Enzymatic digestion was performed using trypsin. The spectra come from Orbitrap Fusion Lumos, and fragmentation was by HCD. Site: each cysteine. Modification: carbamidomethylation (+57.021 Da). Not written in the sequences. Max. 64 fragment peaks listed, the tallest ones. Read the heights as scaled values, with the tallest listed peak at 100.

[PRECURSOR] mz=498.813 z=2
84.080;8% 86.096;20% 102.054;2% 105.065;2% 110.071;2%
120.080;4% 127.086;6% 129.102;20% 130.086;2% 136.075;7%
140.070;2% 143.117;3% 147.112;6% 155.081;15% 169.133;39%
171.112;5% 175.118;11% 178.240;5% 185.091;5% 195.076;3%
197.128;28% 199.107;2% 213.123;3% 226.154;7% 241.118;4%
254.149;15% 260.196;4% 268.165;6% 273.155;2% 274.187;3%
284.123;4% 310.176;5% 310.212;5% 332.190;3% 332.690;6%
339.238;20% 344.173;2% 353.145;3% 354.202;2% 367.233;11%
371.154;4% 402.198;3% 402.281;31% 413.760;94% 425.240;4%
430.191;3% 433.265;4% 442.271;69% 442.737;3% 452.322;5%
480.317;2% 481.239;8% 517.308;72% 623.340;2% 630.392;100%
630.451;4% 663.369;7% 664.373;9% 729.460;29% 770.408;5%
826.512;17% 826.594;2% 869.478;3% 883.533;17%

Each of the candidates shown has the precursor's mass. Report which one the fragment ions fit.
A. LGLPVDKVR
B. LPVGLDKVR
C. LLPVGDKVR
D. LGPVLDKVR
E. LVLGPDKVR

D.

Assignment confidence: firm
Explained peaks: 175.118 -> y1; 274.187 -> y2; 402.281 -> y3; 517.308 -> y4; 630.392 -> y5; 729.460 -> y6; 826.512 -> y7; 413.760 -> y7(2+); 883.533 -> y8; 442.271 -> y8(2+); 171.112 -> b2; 268.165 -> b3; 367.233 -> b4; 480.317 -> b5; 433.265 -> y8-H2O(2+); 143.117 -> a2; 339.238 -> a4; 452.322 -> a5; 127.086 -> int GP-CO; 155.081 -> int GP; 169.133 -> int PV-CO; 197.128 -> int PV; 254.149 -> int GPV; 310.212 -> int PVL; 425.240 -> int PVLD; 84.080 -> imm. K-NH3; 86.096 -> imm. L/I